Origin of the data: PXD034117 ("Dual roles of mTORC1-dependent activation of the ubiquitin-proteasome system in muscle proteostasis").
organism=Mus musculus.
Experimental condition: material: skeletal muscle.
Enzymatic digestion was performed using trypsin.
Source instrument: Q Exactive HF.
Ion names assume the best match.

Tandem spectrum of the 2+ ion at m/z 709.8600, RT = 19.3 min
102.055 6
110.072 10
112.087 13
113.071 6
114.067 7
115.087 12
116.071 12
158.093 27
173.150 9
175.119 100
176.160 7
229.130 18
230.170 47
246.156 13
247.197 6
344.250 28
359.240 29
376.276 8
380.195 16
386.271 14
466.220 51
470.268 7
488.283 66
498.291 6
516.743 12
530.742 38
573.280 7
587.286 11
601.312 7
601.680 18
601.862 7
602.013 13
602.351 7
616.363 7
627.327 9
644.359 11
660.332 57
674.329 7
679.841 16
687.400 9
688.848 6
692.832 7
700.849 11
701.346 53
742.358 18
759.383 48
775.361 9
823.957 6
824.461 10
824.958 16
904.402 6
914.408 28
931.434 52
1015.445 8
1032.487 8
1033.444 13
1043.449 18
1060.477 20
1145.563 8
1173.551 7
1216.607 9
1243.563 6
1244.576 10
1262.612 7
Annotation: y1 175.119 | y4 488.283 | y6 660.332 | prec-NH3^2 701.346 | b6 931.434 | b6^2 466.220 | b4 759.383 | tag ion 230.170 | b7^2 530.742 | y3 359.240 | b6-NH3 914.408 | y1-NH3 158.093 | b7 1060.477 | b7-NH3 1043.449 | y2-NH3 229.130 | b4-NH3 742.358 | b1 386.271 | immonium R-NH3 112.087 | y9 1033.444 | y2 246.156 | prec-H2O^2 700.849 | b8^2 587.286 | b3 644.359 | b3-NH3 627.327 | y7 775.361 | a8 1145.563 | a7 1032.487 | a3 616.363 | y4-H2O 470.268 | b8 1173.551 | immonium E 102.055 | b2-NH3 498.291 | y8 904.402
Proposed peptide: (tmt)-REEDGDELAR
ID confidence: high, 99%
PTMs: a TMT 6/10/11-plex tag on the N-terminus
Calculated mass: 1417.7000 Da
Intensity explained: 73%
Protein: Oxygen-dependent coproporphyrinogen-III oxidase, mitochondrial (Cpox, P36552)
Location: 105-114
Protein's organism: Mus musculus
Measured neutral mass: 1417.705 Da